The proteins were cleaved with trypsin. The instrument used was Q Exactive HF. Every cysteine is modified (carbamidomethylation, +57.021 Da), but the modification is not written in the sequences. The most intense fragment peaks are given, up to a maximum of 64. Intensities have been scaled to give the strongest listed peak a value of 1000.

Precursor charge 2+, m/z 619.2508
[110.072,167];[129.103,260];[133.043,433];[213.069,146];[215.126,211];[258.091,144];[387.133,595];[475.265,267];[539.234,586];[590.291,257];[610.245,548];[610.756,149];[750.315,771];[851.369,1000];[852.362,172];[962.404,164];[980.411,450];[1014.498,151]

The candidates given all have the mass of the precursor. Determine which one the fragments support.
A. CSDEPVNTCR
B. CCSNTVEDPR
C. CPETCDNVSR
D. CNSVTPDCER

C fits best. Match counts for b and y ions: 1 for A, 1 for B, 8 for C and 1 for D.

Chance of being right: 0.99
Interpreted peaks:
ion	m/z
y4	475.265
y5	590.291
y6	750.315
y7	851.369
y8	980.411
y9(2+)	539.234
b2	258.091
b3	387.133
y8-18	962.404
a1	133.043
p-18(2+)	610.245